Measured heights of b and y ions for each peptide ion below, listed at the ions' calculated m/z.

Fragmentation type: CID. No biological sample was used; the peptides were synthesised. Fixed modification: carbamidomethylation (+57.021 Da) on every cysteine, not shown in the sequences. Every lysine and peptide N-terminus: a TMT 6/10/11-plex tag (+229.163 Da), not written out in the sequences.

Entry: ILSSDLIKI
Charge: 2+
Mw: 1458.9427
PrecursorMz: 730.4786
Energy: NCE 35
peaks:
  - [343.2543, 36, "b1"]
  - [456.3383, 27, "b2"]
  - [489.3598, 34, "y2"]
  - [543.3704, 13, "b3"]
  - [602.4438, 20, "y3"]
  - [630.4024, 6, "b4"]
  - [664.9313, 100, "b8++"]
  - [715.5280, 79, "y4"]
  - [745.4293, 76, "b5"]
  - [830.5549, 9, "y5"]
  - [858.5134, 22, "b6"]
  - [917.5869, 15, "y6"]
  - [971.5975, 24, "b7"]
  - [1004.6190, 44, "y7"]
  - [1117.7030, 55, "y8"]

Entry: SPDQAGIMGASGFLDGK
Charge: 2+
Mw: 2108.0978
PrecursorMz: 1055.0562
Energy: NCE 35
peaks:
  - [317.2022, 2, "b1"]
  - [376.2757, 8, "y1"]
  - [433.2972, 32, "y2"]
  - [529.2819, 22, "b3"]
  - [548.3242, 4, "y3"]
  - [606.3182, 1, "y10++"]
  - [657.3405, 5, "b4"]
  - [661.4082, 4, "y4"]
  - [691.3710, 1, "y12++"]
  - [726.8895, 1, "y13++"]
  - [728.3776, 4, "b5"]
  - [785.3991, 5, "b6"]
  - [790.9188, 3, "y14++"]
  - [808.4766, 4, "y5"]
  - [848.4323, 3, "y15++"]
  - [865.4981, 22, "y6"]
  - [896.9587, 2, "y16++"]
  - [898.4832, 14, "b7"]
  - [952.5301, 10, "y7"]
  - [1023.5672, 100, "y8"]
  - [1029.5237, 8, "b8"]
  - [1080.5887, 14, "y9"]
  - [1086.5452, 3, "b9"]
  - [1157.5823, 5, "b10"]
  - [1211.6292, 17, "y10"]
  - [1244.6143, 14, "b11"]
  - [1301.6357, 2, "b12"]
  - [1324.7133, 2, "y11"]
  - [1381.7347, 6, "y12"]
  - [1448.7041, 2, "b13"]
  - [1452.7719, 4, "y13"]
  - [1561.7882, 3, "b14"]
  - [1580.8304, 15, "y14"]
  - [1676.8152, 29, "b15"]
  - [1733.8365, 6, "b16"]
  - [1792.9102, 4, "y16"]

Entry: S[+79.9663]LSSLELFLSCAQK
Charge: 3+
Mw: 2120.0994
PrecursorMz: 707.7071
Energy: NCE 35
peaks:
  - [252.6708, 1, "y2++"]
  - [288.1894, 1, "y3++"]
  - [368.2047, 6, "y4++"]
  - [376.2757, 100, "y1"]
  - [397.1686, 17, "b1"]
  - [411.7207, 10, "y5++"]
  - [468.2627, 9, "y6++"]
  - [504.3343, 71, "y2"]
  - [510.2526, 5, "b2"]
  - [541.7969, 14, "y7++"]
  - [575.3714, 53, "y3"]
  - [597.2847, 12, "b3"]
  - [598.3390, 10, "y8++"]
  - [662.8602, 17, "y9++"]
  - [684.3167, 32, "b4"]
  - [719.4023, 26, "y10++"]
  - [735.4021, 29, "y4"]
  - [762.9183, 8, "y11++"]
  - [797.4008, 5, "b5"]
  - [806.4343, 4, "y12++"]
  - [822.4341, 41, "y5"]
  - [862.9764, 62, "y13++"]
  - [926.4434, 27, "b6"]
  - [935.5182, 17, "y6"]
  - [1039.5275, 42, "b7"]
  - [1082.5865, 3, "y7"]
  - [1186.5958, 19, "b8"]
  - [1299.6799, 12, "b9"]

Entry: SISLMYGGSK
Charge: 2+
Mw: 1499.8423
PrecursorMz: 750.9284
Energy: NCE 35
peaks:
  - [317.2022, 39, "b1"]
  - [376.2757, 20, "y1"]
  - [430.2863, 37, "b2"]
  - [463.3078, 14, "y2"]
  - [492.7729, 2, "y7++"]
  - [517.3184, 63, "b3"]
  - [520.3292, 28, "y3"]
  - [577.3507, 100, "y4"]
  - [630.4024, 82, "b4"]
  - [740.4140, 90, "y5"]
  - [761.4429, 70, "b5"]
  - [871.4545, 91, "y6"]
  - [924.5062, 48, "b6"]
  - [981.5276, 23, "b7"]
  - [984.5386, 44, "y7"]
  - [1038.5492, 13, "b8"]
  - [1071.5706, 79, "y8"]
  - [1125.5812, 13, "b9"]
  - [1184.6547, 24, "y9"]

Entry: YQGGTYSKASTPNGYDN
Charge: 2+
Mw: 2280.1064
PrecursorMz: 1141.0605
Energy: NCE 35
peaks:
  - [393.2336, 3, "b1"]
  - [521.2921, 4, "b2"]
  - [578.3136, 1, "b3"]
  - [635.3350, 2, "b4"]
  - [672.3716, 5, "b8++"]
  - [679.2682, 10, "y6"]
  - [707.8902, 8, "b9++"]
  - [736.3827, 4, "b5"]
  - [751.4062, 8, "b10++"]
  - [780.3159, 7, "y7"]
  - [801.9301, 22, "b11++"]
  - [823.8966, 6, "y13++"]
  - [850.4564, 2, "b12++"]
  - [867.3479, 1, "y8"]
  - [880.9181, 1, "y15++"]
  - [899.4460, 6, "b6"]
  - [907.4779, 17, "b13++"]
  - [935.9886, 9, "b14++"]
  - [938.3850, 2, "y9"]
  - [986.4781, 3, "b7"]
  - [1017.5203, 16, "b15++"]
  - [1075.0337, 100, "b16++"]
  - [1295.6429, 1, "y10"]
  - [1343.7360, 7, "b8"]
  - [1382.6749, 2, "y11"]
  - [1414.7731, 9, "b9"]
  - [1501.8051, 6, "b10"]
  - [1602.8528, 17, "b11"]
  - [1760.8289, 2, "y15"]

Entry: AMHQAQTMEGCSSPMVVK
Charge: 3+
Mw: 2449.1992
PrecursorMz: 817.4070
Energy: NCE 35
peaks:
  - [301.2073, 2, "b1"]
  - [349.1863, 3, "b4++"]
  - [376.2757, 18, "y1"]
  - [384.7048, 5, "b5++"]
  - [401.7565, 8, "y5++"]
  - [432.2478, 3, "b2"]
  - [445.2726, 2, "y6++"]
  - [448.7341, 8, "b6++"]
  - [475.3441, 26, "y2"]
  - [499.2580, 11, "b7++"]
  - [564.7782, 10, "b8++"]
  - [569.3067, 9, "b3"]
  - [574.4125, 14, "y3"]
  - [597.3146, 2, "y9++"]
  - [629.2995, 38, "b9++"]
  - [657.8102, 25, "b10++"]
  - [697.3653, 10, "b4"]
  - [705.4531, 5, "y4"]
  - [727.3561, 14, "y11++"]
  - [737.8256, 34, "b11++"]
  - [768.4024, 13, "b5"]
  - [777.8800, 8, "y12++"]
  - [781.3416, 33, "b12++"]
  - [802.5058, 100, "y5"]
  - [824.8576, 5, "b13++"]
  - [841.9093, 2, "y13++"]
  - [873.3840, 1, "b14++"]
  - [877.4279, 1, "y14++"]
  - [889.5378, 22, "y6"]
  - [896.4610, 12, "b6"]
  - [938.9042, 14, "b15++"]
  - [941.4572, 3, "y15++"]
  - [976.5699, 17, "y7"]
  - [988.4384, 31, "b16++"]
  - [997.5087, 5, "b7"]
  - [1009.9866, 1, "y16++"]
  - [1037.9727, 26, "b17++"]
  - [1128.5492, 5, "b8"]
  - [1136.6005, 5, "y8"]
  - [1193.6219, 13, "y9"]
  - [1257.5918, 4, "b9"]
  - [1314.6132, 2, "b10"]
  - [1322.6646, 5, "y10"]
  - [1453.7051, 1, "y11"]
  - [1648.7079, 3, "b13"]

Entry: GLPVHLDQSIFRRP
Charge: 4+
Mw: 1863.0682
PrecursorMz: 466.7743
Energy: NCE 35
peaks:
  - [230.1466, 1, "y5+++"]
  - [287.1917, 1, "b1"]
  - [344.7163, 2, "y5++"]
  - [367.2315, 26, "b5++"]
  - [388.2323, 1, "y6++"]
  - [400.2757, 29, "b2"]
  - [423.7736, 100, "b6++"]
  - [428.2728, 1, "y3"]
  - [452.2616, 40, "y7++"]
  - [456.5896, 3, "y11+++"]
  - [481.2870, 9, "b7++"]
  - [488.9405, 3, "y12+++"]
  - [497.3285, 6, "b3"]
  - [509.7751, 32, "y8++"]
  - [531.6418, 1, "b12+++"]
  - [545.3163, 4, "b8++"]
  - [566.3171, 96, "y9++"]
  - [575.3412, 1, "y4"]
  - [583.6755, 67, "b13+++"]
  - [588.8323, 5, "b9++"]
  - [596.3969, 54, "b4"]
  - [634.8466, 60, "y10++"]
  - [684.3807, 6, "y11++"]
  - [733.4558, 3, "b5"]
  - [903.5159, 1, "y7"]

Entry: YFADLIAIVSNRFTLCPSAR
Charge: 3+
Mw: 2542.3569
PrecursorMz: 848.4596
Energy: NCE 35
peaks:
  - [393.2336, 24, "b1"]
  - [430.2408, 19, "y4"]
  - [540.3019, 38, "b2"]
  - [554.2900, 10, "y9++"]
  - [590.2715, 24, "y5"]
  - [611.3391, 19, "b3"]
  - [654.8275, 10, "y11++"]
  - [703.3556, 29, "y6"]
  - [704.3617, 19, "y12++"]
  - [726.3660, 100, "b4"]
  - [760.9037, 14, "y13++"]
  - [796.4223, 29, "y14++"]
  - [796.9536, 43, "b12++"]
  - [804.4033, 100, "y7"]
  - [870.4877, 14, "b13++"]
  - [909.5063, 90, "y16++"]
  - [921.0116, 14, "b14++"]
  - [951.4717, 24, "y8"]
  - [952.5341, 43, "b6"]
  - [967.0198, 38, "y17++"]
  - [977.5536, 33, "b15++"]
  - [1002.5384, 52, "y18++"]
  - [1023.5712, 57, "b7"]
  - [1057.5690, 95, "b16++"]
  - [1076.0726, 90, "y19++"]
  - [1106.0953, 14, "b17++"]
  - [1107.5728, 10, "y9"]
  - [1136.6553, 38, "b8"]
  - [1149.6113, 10, "b18++"]
  - [1185.1299, 57, "b19++"]
  - [1235.7238, 14, "b9"]
  - [1308.6477, 5, "y11"]
  - [1322.7557, 5, "b10"]